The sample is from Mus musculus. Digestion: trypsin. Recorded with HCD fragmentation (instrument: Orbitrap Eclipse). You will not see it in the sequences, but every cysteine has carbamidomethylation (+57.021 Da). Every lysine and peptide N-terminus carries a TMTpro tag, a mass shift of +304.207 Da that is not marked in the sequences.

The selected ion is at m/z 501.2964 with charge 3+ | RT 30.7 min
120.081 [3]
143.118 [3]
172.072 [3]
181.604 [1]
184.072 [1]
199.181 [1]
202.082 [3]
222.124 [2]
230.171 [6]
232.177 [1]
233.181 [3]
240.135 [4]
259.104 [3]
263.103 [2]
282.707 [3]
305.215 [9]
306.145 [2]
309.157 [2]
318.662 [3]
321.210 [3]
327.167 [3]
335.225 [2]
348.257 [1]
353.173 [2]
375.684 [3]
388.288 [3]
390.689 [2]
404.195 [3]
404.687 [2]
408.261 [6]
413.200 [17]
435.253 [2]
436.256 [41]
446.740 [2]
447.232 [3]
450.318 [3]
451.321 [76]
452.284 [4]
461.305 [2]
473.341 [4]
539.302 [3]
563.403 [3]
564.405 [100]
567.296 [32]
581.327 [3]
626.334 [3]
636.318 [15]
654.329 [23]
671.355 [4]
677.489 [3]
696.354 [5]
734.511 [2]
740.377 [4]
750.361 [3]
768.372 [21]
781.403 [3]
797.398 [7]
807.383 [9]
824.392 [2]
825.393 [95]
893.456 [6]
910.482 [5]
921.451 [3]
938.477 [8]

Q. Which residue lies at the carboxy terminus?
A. Residue: lysine (K).

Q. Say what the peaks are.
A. 451.321 is y1; 564.405 is y2; 282.707 is y2^2; 677.489 is y3; 734.511 is y4; 436.256 is b1; 567.296 is b2; 654.329 is b3; 768.372 is b4; 825.393 is b5; 938.477 is b6; 636.318 is b3-H2O; 750.361 is b4-H2O; 807.383 is b5-H2O; 921.451 is b6-NH3; 408.261 is a1; 539.302 is a2; 626.334 is a3; 740.377 is a4; 797.398 is a5; 910.482 is a6; 172.072 is int NG; 184.072 is int SN-H2O; 202.082 is int SN; 259.104 is int SNG; 305.215 is intact tag

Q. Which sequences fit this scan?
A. MMSNGILK
Confidence: 99%

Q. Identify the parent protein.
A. Adenosylhomocysteinase (Ahcy, P50247), residues 167 to 174 (shared; other genes: 3).

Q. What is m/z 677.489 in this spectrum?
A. You are looking at y3 at m/z 677.489, which corresponds to the last 3 residues (ILK), charge 1+.